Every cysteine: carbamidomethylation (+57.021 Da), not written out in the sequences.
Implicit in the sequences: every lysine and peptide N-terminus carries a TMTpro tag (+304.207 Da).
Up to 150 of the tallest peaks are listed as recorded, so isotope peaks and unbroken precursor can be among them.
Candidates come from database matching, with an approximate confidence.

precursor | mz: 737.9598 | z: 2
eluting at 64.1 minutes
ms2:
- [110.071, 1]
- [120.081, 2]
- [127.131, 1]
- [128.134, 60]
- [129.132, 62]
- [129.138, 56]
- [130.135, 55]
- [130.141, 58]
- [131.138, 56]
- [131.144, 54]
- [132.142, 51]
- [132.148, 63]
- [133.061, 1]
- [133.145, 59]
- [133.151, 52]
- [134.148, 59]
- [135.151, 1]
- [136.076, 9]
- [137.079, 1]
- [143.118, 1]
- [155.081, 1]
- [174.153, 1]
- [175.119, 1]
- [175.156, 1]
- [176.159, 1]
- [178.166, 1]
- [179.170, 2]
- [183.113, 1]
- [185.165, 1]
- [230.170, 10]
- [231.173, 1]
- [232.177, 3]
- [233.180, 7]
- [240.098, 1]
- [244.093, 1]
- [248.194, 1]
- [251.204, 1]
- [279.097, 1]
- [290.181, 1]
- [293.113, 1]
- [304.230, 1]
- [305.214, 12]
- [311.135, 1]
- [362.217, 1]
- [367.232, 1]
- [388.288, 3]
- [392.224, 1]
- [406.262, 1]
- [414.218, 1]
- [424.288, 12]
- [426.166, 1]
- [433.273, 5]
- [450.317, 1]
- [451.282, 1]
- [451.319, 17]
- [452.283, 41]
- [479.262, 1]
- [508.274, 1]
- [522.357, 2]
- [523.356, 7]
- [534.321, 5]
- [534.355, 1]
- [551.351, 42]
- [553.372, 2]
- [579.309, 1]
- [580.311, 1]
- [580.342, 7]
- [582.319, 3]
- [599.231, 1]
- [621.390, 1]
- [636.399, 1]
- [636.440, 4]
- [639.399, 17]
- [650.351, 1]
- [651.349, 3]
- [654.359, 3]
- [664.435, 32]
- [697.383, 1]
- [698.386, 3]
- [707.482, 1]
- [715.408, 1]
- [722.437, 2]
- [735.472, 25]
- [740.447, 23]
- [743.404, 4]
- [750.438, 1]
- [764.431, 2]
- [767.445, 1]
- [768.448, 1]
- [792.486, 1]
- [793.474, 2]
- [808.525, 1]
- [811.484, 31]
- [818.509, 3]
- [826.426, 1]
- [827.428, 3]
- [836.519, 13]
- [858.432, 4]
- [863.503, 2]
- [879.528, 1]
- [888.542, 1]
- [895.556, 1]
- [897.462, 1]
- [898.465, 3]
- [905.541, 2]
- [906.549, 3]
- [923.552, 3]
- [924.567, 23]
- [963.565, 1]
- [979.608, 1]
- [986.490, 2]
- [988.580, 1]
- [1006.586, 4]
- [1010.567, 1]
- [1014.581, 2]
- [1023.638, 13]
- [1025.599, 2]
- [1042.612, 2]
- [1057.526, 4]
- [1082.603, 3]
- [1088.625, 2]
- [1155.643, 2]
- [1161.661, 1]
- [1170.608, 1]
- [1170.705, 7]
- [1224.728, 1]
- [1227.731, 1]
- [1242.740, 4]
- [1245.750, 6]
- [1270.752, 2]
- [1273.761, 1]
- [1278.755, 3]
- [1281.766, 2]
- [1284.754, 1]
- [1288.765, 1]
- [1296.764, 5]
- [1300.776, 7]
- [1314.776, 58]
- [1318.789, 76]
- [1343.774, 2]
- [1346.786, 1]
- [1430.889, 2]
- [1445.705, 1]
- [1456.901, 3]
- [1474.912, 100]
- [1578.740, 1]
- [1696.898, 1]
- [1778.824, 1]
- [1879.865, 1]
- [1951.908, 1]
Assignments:
ion	m/z
precursor	1474.912
tag reporter	132.148
tag reporter	129.132
tag reporter	128.134
tag reporter	134.148
tag reporter	133.145
tag reporter	130.141
tag reporter	131.138
tag reporter	129.138
tag reporter	130.135
tag reporter	131.144
tag reporter	133.151
tag reporter	132.142
b(2)	551.351
b(1)	452.283
b(3)	664.435
y(5)	811.484
b(4)	735.472
y(4)	740.447
y(6)	924.567
y(3)	639.399
y(1)	451.319
b(5)	836.519
y(7)	1023.638
whole tag	305.214
a(1)	424.288
a(2)	523.356
b(7)-18	1006.586
a(3)	636.440
b(6)	923.552
y(6)-18	906.549
b(5)-18	818.509
y(5)-18	793.474
b(6)-18	905.541
imm. F	120.081
y(4)-18	722.437
a(5)	808.525
a(4)	707.482
y(3)-18	621.390
y(4)-17^2	362.217
a(6)	895.556
tag reporter	135.151
y(2)-18	534.355
tag reporter	127.131
What it could be:
1) FVIATSTK - 99%
Mods: only the fixed ones
Elemental formula: C56[13C]14H117N11[15N]4O18
Explained intensity: 78%
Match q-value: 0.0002
Precursor neutral mass: 1473.905 Da
Residues the ladder does not order: none

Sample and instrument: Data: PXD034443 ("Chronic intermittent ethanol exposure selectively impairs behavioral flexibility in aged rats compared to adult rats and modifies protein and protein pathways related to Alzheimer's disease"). Sample species: Rattus norvegicus. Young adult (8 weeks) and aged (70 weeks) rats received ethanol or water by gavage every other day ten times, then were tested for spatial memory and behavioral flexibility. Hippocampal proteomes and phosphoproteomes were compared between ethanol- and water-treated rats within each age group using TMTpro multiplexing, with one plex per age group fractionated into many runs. Conditions of this sample: material: hippocampus; time: aged (70 weeks old at start); tmt mix: ethanol gavage and water gavage rats; fraction: 21. Cleavage enzyme: trypsin. Which instrument? Q Exactive HF.